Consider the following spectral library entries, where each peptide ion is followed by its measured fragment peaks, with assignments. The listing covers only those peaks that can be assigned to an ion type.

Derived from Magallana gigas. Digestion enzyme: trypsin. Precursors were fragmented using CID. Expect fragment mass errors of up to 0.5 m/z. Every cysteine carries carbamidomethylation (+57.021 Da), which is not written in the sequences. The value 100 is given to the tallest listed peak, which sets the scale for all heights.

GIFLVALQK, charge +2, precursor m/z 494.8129
171.14: 8 b2
275.36: 5 y2
318.30: 22 b3
388.41: 19 y3
409.96: 100 y7++
431.39: 36 b4
432.38: 6 b4 M+1
441.36: 5 y4-H2O
459.40: 48 y4
460.38: 6 y4 M+1
486.02: 62 prec-H2O++
530.39: 47 b5
531.43: 6 b5 M+1
541.40: 5 y5-NH3
558.43: 62 y5
601.45: 25 b6
602.44: 4 b6 M+1
671.54: 41 y6
672.53: 10 y6 M+1
714.51: 16 b7
715.53: 4 b7 M+1
801.59: 7 y7-NH3
818.59: 58 y7
819.60: 13 y7 M+1
842.58: 13 b8
843.57: 5 b8 M+1
Confidence: 99%

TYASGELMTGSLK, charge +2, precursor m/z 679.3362
237.13: 34 a2
265.16: 31 b2
336.16: 14 b3
347.31: 7 y3
404.30: 14 y4
423.15: 17 b4
505.27: 32 y5
547.41: 19 y11++
591.25: 12 b6-H2O
609.29: 11 b6
636.40: 30 y6
637.41: 7 y6 M+1
670.52: 100 prec-H2O++
704.34: 9 b7-H2O
722.44: 9 b7
749.45: 33 y7
750.48: 11 y7 M+1
835.42: 8 b8-H2O
853.50: 10 b8
878.55: 18 y8
935.46: 43 y9
936.50: 19 y9 M+1
954.41: 8 b9
1022.45: 61 y10
1023.46: 21 y10 M+1
1075.53: 8 y11-H2O
1093.52: 99 y11
1094.48: 50 y11 M+1
Confidence: 99%

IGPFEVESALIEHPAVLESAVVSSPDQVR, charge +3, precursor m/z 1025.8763
614.36: 44 y5
615.35: 19 y5 M+1
701.40: 67 y6
702.32: 36 y6 M+1
788.42: 100 y7
789.47: 48 y7 M+1
845.61: 19 b16++
859.30: 20 b8
887.44: 69 y8
888.44: 45 y8 M+1
960.69: 21 y18++
966.52: 14 b18++
986.46: 32 y9
987.60: 25 y9 M+1
1017.25: 17 y19++
1039.60: 18 y10-H2O
1073.68: 19 y20++
1095.26: 89 b21++
1144.74: 98 y11 or b22++
1152.78: 15 y22++
1188.27: 38 b23++
1217.37: 31 y23++
1231.88: 17 b24++
1266.93: 21 y24++
1273.68: 14 y12
Confidence: 90%

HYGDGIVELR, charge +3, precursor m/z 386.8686
175.13: 12 y1
258.77: 100 y4++
288.25: 11 y2
313.22: 11 b6-H2O++
322.32: 47 b6++
371.85: 77 b7++
417.34: 53 y3
418.31: 7 y3 M+1
436.46: 13 b8++
516.32: 90 y4
517.29: 15 y4 M+1
530.21: 52 b5
531.36: 9 b5 M+1
625.32: 9 b6-H2O
643.34: 53 b6
644.32: 13 b6 M+1
Confidence: 98%